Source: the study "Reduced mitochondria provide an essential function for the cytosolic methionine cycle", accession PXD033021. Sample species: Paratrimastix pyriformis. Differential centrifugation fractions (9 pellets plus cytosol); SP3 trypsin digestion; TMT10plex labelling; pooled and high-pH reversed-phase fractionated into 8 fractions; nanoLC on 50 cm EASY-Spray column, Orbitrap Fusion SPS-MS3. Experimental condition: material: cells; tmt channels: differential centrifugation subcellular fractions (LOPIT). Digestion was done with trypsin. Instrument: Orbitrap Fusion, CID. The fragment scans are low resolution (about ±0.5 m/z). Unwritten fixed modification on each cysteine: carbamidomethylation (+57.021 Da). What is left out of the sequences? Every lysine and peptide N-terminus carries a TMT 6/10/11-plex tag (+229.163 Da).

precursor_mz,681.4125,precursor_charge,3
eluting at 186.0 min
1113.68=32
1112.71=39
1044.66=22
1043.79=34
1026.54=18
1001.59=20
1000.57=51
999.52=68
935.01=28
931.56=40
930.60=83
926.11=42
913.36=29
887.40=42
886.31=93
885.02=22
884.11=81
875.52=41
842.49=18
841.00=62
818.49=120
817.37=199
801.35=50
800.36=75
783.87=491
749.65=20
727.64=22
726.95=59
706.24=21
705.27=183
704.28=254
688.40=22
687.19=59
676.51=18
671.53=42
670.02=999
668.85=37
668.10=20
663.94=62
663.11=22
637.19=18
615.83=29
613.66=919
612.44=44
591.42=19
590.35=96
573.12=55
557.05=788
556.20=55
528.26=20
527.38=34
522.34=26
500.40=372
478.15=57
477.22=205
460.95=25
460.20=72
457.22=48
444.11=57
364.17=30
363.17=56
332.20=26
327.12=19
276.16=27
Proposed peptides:
1) ALLPFDILLLNLNSTR [99%]
Modified residues: only the fixed ones
Calculated monoisotopic mass: 2041.2139 Da
Explained intensity: 81%
Bonds covered: 10 of 15
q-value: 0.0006
Species: Paratrimastix pyriformis
Measured neutral mass: 2041.216 Da
Order not shown by the fragments: A1-L3, P4-D6, T15-R16
Identified fragments:
| m/z | ion |
|---|---|
| 276.16 | y2 |
| 363.17 | y3 |
| 460.20 | y4-NH3 |
| 477.22 | y4 |
| 478.15 | y4 isotope |
| 500.40 | b7++ |
| 522.34 | y9++ |
| 527.38 | b3 |
| 557.05 | b8++ |
| 590.35 | y5 |
| 591.42 | y5 isotope |
| 613.66 | b9++ |
| 670.02 | b10++ |
| 704.28 | y6 |
| 726.95 | b11++ |
| 783.87 | b12++ |
| 800.36 | y7-NH3 |
| 801.35 | y7-NH3 isotope |
| 817.37 | y7 |
| 818.49 | y7 isotope |
| 884.11 | b14++ |
| 886.31 | b6 |
| 887.40 | b6 isotope |
| 930.60 | y8 |
| 931.56 | y8 isotope |
| 999.52 | b7 |
| 1000.57 | b7 isotope |
| 1112.71 | b8 |
| 1113.68 | b8 isotope |